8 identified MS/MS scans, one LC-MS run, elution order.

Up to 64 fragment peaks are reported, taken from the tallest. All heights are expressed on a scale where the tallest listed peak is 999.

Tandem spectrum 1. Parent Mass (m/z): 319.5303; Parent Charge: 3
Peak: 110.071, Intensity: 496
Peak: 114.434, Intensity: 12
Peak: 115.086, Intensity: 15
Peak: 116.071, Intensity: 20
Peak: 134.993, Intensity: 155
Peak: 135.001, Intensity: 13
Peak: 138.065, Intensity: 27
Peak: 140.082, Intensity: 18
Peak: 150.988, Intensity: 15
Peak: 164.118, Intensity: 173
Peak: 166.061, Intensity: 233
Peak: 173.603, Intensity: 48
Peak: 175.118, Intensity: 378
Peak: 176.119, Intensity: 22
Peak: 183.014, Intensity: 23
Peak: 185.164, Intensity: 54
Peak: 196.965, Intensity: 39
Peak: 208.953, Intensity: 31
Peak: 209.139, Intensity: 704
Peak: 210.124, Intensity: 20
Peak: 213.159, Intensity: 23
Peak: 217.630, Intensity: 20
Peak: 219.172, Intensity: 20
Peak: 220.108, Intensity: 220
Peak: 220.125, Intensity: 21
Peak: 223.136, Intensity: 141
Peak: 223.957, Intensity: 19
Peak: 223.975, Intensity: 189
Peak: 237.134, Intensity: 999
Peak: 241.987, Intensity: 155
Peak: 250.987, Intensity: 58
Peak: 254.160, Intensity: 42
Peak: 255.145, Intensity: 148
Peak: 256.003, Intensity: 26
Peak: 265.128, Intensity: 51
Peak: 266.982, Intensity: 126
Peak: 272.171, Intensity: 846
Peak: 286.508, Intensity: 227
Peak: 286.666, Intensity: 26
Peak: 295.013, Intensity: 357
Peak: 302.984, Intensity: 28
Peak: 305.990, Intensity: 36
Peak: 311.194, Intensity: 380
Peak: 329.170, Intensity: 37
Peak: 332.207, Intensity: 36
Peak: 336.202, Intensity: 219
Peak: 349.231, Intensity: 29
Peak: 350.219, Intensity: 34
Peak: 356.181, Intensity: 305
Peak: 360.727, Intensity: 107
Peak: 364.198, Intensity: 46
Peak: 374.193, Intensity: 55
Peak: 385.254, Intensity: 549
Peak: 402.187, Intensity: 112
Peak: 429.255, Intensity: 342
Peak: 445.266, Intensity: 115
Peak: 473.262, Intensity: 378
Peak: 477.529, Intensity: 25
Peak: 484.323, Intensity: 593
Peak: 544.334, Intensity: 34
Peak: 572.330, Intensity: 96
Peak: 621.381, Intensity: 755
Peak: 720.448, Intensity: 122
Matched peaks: Imm-H 110.071 | y1 175.118 | int VL-CO 185.164 | a2 209.139 | int VL 213.159 | b2 237.134 | y2-H2O 254.160 | y2-NH3 255.145 | y2 272.171 | y7^3 286.508 | b5^2 286.666 | y5^2 311.194 | b3 336.202 | int HVL 350.219 | y6^2 360.727 | int HVH 374.193 | y3 385.254 | y7^2 429.255 | a4 445.266 | b4 473.262 | y4 484.323 | a5 544.334 | b5 572.330 | y5 621.381 | y6 720.448
Match: VHVHVLPR, 99%

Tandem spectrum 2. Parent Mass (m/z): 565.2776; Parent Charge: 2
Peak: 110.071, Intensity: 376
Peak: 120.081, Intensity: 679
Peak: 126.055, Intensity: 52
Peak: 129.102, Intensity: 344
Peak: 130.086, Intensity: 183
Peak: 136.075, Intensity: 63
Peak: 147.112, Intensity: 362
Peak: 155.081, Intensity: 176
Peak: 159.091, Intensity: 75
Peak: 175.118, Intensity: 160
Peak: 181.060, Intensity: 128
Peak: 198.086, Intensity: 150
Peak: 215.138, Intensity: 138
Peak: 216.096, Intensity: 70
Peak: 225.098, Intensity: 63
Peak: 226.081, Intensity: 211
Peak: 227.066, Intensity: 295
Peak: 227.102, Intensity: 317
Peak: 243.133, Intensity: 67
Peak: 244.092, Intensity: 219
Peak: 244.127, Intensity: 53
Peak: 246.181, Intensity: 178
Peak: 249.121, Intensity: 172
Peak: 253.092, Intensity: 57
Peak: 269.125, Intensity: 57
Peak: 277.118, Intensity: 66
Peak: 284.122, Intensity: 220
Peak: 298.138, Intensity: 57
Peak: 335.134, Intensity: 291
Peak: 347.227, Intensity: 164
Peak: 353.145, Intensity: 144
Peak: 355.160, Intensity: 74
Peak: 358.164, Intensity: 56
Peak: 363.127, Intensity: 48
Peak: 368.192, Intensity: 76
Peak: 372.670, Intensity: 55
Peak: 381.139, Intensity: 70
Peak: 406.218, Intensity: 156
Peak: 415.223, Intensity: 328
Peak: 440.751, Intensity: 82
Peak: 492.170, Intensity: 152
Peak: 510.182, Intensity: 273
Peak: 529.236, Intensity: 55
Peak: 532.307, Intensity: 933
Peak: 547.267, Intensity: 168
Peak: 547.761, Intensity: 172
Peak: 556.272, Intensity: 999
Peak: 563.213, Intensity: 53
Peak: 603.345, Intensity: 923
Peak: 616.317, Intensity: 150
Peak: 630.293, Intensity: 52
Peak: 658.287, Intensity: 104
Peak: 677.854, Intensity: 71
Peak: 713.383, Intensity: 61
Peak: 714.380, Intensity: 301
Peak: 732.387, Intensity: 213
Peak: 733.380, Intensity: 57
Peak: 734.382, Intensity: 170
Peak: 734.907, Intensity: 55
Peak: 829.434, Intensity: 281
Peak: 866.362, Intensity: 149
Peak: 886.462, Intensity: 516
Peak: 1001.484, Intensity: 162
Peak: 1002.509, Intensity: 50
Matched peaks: y1-H2O 129.102 | y1-NH3 130.086 | y1 147.112 | int GP 155.081 | a2 216.096 | b2-H2O 226.081 | b2-NH3 227.066 | int PE 227.102 | b2 244.092 | y2 246.181 | int GPE 284.122 | int PEA 298.138 | y3 347.227 | int GPEA 355.160 | b4-NH3 381.139 | y8-H2O^2 406.218 | y8^2 415.223 | b5-NH3 510.182 | y5 532.307 | parent-H2O^2 556.272 | y6 603.345 | y7-H2O 714.380 | y7 732.387 | y8 829.434 | b9-H2O 866.362 | y9 886.462 | y10 1001.484
Match: QDGPEAGQTVK, 99%

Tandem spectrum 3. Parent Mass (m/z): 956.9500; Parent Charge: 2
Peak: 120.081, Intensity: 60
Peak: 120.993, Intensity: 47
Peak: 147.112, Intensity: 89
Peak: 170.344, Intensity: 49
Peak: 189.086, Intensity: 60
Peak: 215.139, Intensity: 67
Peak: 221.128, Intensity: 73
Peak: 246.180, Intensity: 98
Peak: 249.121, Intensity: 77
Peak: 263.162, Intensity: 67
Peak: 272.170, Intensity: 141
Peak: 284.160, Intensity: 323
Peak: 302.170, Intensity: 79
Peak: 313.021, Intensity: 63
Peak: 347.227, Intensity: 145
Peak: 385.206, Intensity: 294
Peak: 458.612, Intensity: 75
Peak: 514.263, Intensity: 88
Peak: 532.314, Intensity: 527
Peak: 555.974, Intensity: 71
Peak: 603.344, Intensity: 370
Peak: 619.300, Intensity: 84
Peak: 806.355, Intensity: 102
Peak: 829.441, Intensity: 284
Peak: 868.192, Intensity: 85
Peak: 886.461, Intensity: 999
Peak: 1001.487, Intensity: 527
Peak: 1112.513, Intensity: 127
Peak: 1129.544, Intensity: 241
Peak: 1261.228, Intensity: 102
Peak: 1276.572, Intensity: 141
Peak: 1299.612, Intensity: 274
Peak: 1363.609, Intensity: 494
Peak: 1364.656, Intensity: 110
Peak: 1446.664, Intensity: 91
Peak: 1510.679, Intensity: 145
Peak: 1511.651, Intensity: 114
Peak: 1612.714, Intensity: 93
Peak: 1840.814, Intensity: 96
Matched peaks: Imm-F 120.081 | y1 147.112 | b2 189.086 | int LT 215.139 | int TF-CO 221.128 | y2 246.180 | int TF 249.121 | b3-H2O 284.160 | b3 302.170 | y3 347.227 | b4-H2O 385.206 | y6 603.344 | y8 829.441 | y9 886.461 | y10 1001.487 | y11-NH3 1112.513 | y11 1129.544 | y12 1276.572 | y13-CH4SO 1299.612 | y13 1363.609 | y14 1510.679
Match: TSLTFSM[+15.9949]QDGPEAGQTVK, 99%

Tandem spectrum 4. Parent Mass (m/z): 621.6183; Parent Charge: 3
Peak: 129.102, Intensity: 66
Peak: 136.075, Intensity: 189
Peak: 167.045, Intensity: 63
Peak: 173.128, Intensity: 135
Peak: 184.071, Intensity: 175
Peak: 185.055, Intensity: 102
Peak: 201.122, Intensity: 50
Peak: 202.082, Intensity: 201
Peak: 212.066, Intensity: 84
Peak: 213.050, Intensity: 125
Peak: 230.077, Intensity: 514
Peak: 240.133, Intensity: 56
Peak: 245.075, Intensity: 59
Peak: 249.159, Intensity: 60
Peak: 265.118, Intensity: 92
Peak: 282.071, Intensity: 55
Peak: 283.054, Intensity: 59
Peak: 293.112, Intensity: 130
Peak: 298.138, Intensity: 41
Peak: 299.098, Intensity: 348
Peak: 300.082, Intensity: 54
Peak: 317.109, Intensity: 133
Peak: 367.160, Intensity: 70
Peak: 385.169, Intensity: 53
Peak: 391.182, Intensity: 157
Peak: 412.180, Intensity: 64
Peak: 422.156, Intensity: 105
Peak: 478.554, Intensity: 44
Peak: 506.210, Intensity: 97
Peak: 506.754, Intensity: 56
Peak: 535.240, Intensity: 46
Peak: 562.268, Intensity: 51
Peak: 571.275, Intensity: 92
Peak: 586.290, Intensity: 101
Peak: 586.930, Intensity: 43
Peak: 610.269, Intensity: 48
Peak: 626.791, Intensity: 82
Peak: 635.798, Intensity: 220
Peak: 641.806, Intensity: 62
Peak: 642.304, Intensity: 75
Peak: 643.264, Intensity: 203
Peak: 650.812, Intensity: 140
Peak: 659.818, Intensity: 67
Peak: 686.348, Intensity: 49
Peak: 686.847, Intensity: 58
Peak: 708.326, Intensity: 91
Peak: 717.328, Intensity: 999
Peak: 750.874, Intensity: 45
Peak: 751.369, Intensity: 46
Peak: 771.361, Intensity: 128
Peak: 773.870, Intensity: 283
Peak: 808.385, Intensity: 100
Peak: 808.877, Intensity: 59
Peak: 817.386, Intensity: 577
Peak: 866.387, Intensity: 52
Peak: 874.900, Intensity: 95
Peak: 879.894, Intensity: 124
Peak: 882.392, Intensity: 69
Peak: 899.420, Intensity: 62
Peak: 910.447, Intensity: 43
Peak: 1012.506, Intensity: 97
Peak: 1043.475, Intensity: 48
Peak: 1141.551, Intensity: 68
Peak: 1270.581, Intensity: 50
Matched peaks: Imm-Y 136.075 | int SI-CO 173.128 | int SI 201.122 | a2 202.082 | b2-H2O 212.066 | b2-NH3 213.050 | b2 230.077 | y2-H2O 245.075 | int YE-CO 265.118 | int YE 293.112 | b3-H2O 299.098 | b3-NH3 300.082 | b3 317.109 | y3 391.182 | b4-H2O 412.180 | int YEE 422.156 | y4 506.210 | y8^2 506.754 | int IYEE 535.240 | y9-H2O^2 562.268 | y9^2 571.275 | y10-H2O^2 626.791 | y10^2 635.798 | y5 643.264 | y11-H2O^2 708.326 | y11^2 717.328 | y6 771.361 | y12^2 773.870 | y13-H2O^2 808.385 | y13-NH3^2 808.877 | y13^2 817.386 | y14-NH3^2 866.387 | y14^2 874.900 | y7-NH3 882.392 | y7 899.420 | y8 1012.506 | y9 1141.551 | y10 1270.581
Match: NDSIYEELQKHDKED, 99%

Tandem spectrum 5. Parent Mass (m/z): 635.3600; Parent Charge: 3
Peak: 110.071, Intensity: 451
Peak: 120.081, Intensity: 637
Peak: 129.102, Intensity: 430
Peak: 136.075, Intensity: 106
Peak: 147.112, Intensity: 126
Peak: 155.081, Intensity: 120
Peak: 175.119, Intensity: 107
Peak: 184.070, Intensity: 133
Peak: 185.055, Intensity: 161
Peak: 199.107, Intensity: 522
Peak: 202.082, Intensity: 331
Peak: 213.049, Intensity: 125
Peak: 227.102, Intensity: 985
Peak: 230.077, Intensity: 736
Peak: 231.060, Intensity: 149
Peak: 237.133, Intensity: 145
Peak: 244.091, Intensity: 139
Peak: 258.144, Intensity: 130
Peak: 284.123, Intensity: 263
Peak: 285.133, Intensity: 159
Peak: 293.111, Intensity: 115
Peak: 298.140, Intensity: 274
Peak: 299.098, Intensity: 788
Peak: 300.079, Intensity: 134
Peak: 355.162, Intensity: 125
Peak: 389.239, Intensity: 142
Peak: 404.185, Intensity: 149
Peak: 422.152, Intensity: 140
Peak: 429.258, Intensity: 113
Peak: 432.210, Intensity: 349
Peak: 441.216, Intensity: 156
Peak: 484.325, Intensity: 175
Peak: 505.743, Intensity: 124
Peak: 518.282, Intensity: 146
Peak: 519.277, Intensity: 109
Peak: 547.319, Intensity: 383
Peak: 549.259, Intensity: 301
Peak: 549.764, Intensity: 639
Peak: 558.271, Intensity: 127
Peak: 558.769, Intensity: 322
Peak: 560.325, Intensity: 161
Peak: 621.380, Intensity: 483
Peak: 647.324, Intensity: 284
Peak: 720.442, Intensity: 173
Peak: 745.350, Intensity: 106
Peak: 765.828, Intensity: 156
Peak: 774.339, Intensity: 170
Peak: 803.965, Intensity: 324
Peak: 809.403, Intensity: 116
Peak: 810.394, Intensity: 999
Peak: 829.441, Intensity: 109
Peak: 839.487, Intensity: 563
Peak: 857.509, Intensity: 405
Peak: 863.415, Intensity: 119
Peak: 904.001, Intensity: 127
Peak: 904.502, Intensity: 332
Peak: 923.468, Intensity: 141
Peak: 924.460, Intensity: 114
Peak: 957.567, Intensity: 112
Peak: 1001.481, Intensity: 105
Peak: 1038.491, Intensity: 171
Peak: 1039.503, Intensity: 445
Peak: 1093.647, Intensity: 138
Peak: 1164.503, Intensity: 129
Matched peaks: Imm-H 110.071 | y1 175.119 | a2 199.107 | b2 227.102 | b3 298.140 | b4 355.162 | y7^2 429.258 | y4 484.325 | y9^2 547.319 | y5 621.380 | y6 720.442 | y14^2 803.965 | y15^2 839.487 | y7 857.509 | y16^2 904.001 | y9 1093.647
Match: PEAGQTVKHVHVHVLPR, 99%

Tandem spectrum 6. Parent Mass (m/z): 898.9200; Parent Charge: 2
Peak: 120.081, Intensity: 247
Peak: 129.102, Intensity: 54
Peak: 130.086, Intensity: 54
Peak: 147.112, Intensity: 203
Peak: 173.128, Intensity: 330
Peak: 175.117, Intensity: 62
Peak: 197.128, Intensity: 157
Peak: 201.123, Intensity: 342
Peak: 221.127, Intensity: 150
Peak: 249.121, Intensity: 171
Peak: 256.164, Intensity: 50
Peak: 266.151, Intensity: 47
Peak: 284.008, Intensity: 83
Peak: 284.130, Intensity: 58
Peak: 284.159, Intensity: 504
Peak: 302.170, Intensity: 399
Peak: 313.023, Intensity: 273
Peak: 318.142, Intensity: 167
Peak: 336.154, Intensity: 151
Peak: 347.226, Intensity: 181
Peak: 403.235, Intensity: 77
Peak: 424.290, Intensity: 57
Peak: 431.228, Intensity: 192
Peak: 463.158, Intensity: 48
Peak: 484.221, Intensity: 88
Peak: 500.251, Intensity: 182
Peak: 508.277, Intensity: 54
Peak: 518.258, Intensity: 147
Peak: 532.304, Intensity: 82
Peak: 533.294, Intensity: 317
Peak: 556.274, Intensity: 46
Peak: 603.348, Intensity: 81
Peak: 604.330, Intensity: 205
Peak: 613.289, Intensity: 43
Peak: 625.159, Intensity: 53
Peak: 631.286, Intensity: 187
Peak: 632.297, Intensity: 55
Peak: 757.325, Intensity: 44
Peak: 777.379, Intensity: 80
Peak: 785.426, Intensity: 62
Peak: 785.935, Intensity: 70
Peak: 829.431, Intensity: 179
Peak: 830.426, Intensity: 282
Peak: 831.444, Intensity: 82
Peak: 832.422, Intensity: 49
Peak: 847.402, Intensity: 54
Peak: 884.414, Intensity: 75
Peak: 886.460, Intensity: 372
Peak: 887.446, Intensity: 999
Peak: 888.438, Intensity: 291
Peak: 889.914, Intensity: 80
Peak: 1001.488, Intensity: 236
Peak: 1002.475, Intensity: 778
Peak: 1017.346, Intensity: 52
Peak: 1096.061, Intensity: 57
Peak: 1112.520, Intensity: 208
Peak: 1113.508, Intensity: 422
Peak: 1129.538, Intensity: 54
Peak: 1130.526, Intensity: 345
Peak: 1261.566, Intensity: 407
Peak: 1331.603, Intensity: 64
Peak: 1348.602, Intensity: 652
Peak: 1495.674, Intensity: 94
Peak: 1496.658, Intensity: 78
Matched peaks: Imm-F 120.081 | y1-H2O 129.102 | y1-NH3 130.086 | y1 147.112 | a2 173.128 | b2 201.123 | int TF-CO 221.127 | int TF 249.121 | b3-H2O 284.159 | b3 302.170 | int TFS-H2O 318.142 | int TFS 336.154 | y3 347.226 | b4-H2O 431.228 | b5-H2O 518.258 | y5 533.294 | y6 604.330 | y12^2 631.286 | y8 830.426 | y9 887.446 | parent-H2O^2 889.914 | y10 1002.475 | y11-H2O 1112.520 | y11-NH3 1113.508 | y11 1130.526 | y12 1261.566 | y13 1348.602 | y14 1495.674
Match: SLTFSMQDGPEAGQ[+0.9840]TVK, 99%

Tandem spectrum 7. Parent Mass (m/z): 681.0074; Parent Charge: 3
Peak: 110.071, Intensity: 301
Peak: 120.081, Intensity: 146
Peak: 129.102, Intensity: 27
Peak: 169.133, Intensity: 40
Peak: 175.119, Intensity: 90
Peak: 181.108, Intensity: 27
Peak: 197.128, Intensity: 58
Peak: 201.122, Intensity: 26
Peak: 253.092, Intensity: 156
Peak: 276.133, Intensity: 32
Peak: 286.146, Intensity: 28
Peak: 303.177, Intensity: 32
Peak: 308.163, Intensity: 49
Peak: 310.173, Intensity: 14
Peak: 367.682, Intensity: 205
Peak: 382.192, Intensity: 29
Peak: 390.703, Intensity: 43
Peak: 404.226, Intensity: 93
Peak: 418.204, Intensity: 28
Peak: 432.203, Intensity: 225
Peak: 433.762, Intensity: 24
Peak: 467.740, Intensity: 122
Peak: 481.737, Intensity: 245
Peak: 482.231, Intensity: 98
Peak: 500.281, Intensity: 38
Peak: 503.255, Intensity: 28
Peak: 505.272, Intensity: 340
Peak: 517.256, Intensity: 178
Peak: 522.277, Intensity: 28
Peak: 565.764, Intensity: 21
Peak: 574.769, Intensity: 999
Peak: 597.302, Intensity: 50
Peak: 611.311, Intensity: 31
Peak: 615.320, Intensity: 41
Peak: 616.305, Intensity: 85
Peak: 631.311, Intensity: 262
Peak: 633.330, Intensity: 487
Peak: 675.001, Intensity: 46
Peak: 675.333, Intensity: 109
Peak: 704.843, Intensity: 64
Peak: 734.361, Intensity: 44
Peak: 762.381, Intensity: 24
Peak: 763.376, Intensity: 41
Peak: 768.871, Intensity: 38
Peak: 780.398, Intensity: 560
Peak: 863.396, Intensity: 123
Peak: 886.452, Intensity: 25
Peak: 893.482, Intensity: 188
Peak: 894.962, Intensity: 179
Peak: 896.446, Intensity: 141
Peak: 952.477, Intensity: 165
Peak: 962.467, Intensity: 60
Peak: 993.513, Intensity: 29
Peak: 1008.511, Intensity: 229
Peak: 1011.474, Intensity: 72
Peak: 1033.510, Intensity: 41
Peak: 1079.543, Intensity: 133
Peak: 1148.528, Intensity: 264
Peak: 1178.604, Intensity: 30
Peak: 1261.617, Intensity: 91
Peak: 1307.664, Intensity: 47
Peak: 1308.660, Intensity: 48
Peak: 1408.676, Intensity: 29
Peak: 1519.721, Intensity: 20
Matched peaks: Imm-H 110.071 | Imm-F 120.081 | y1 175.119 | b2 253.092 | int FQ 276.133 | y2 303.177 | y5-H2O^2 308.163 | b6^2 367.682 | y6-NH3^2 382.192 | y6^2 390.703 | y3 404.226 | b7^2 432.203 | b8^2 481.737 | y4 505.272 | b9^2 517.256 | b4 522.277 | b10-H2O^2 565.764 | b10^2 574.769 | y5-H2O 615.320 | y5-NH3 616.305 | b11^2 631.311 | y5 633.330 | parent-H2O^3 675.001 | parent-NH3^3 675.333 | b12^2 704.843 | b6 734.361 | y6-H2O 762.381 | y6-NH3 763.376 | b13^2 768.871 | y6 780.398 | b7 863.396 | y15-NH3^2 886.452 | y7 893.482 | y15^2 894.962 | y16^2 952.477 | b8 962.467 | y8 1008.511 | b9 1033.510 | y9 1079.543 | b10 1148.528 | y10 1178.604 | b11 1261.617 | y11 1307.664 | y11+i 1308.660 | b12 1408.676
Match: HDLRPDEVADLFQTTQR, 99%

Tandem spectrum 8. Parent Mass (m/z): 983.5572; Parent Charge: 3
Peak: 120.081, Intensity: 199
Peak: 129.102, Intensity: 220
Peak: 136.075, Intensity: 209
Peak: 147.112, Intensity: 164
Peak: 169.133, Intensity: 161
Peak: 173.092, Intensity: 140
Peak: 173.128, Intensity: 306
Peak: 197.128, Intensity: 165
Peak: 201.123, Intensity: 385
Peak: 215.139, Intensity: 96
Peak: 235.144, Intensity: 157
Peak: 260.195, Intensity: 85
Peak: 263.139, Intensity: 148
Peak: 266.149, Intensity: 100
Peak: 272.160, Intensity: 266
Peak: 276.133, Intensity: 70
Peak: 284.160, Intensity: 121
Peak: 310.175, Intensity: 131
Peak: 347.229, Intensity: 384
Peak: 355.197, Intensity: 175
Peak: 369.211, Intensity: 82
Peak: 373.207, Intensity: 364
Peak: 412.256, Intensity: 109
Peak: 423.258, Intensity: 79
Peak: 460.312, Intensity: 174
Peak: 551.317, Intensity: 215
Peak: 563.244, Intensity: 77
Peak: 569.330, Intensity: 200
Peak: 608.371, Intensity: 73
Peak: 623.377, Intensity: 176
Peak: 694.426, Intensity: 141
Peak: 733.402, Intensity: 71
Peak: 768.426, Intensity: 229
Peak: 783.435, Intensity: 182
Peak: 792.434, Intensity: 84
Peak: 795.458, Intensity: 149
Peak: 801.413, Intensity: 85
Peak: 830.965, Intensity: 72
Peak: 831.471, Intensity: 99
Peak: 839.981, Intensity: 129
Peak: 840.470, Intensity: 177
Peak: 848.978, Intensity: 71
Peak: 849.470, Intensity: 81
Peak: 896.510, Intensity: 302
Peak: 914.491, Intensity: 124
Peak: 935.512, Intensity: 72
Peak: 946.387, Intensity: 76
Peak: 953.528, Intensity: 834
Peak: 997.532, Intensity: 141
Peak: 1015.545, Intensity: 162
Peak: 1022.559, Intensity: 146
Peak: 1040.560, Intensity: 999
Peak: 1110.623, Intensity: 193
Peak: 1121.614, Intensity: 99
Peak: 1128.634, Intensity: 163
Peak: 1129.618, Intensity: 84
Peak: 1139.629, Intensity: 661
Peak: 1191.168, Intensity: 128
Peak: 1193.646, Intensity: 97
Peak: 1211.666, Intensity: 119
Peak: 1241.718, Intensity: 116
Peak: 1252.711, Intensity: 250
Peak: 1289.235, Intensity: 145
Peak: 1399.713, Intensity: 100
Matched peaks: y1-H2O 129.102 | Imm-Y 136.075 | y1 147.112 | int PV-CO 169.133 | int AT 173.092 | a2 173.128 | int PV 197.128 | b2 201.123 | int LT 215.139 | y2 260.195 | int VPS-H2O 266.149 | b3 272.160 | int VPS 284.160 | y3 347.229 | b4-H2O 355.197 | int ATPV 369.211 | b4 373.207 | int PSVK 412.256 | y4 460.312 | b6-H2O 551.317 | b6 569.330 | int PVPSVK 608.371 | y5 623.377 | b14-NH3^2 733.402 | b15-H2O^2 783.435 | b15^2 792.434 | y7 795.458 | b16-NH3^2 840.470 | b16^2 848.978 | y8 896.510 | y9-H2O 935.512 | y9 953.528 | y10 1040.560 | y11-H2O 1121.614 | y11 1139.629 | y12 1252.711
Match: SIATPVPSVKPEYLTLLVSGTTAYISLK, 99%

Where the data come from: Derived from Homo sapiens. Fragmentation was carried out by HCD.